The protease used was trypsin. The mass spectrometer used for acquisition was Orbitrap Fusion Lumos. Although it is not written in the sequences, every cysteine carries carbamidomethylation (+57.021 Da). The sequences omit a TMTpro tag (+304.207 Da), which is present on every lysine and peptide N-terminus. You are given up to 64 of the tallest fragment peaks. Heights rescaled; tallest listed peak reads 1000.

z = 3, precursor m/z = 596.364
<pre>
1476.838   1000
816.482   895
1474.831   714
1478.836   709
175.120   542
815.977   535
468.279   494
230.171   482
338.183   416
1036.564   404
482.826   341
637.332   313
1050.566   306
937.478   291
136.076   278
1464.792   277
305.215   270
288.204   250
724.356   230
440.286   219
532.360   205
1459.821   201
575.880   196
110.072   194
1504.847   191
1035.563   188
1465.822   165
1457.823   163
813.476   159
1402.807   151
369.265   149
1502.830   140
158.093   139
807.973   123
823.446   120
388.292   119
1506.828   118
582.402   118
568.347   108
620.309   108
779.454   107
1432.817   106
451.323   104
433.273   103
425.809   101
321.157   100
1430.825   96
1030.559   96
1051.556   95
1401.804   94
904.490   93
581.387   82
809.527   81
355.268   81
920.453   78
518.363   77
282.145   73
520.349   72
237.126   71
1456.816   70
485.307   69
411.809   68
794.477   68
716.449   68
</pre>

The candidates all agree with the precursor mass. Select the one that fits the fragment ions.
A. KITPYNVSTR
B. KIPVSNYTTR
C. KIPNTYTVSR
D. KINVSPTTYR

D fits best. Matched b and y fragment ions: 5 for A, 5 for B, 5 for C and 12 for D.

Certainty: 99%
Annotated peaks:
- 175.12: y1
- 338.18: y2
- 482.83: b3^2+
- 637.33: y5
- 1050.57: y9
- 937.48: y8
- 136.08: immonium Y
- 305.22: tag ion
- 724.36: y6
- 532.36: b4^2+
- 575.88: b5^2+
- 369.27: b1^2+
- 158.09: y1-NH3
- 823.45: y7
- 620.31: y5-NH3
- 425.81: b2^2+
- 321.16: y2-NH3
- 920.45: y8-NH3
- 716.45: b8-H2O^2+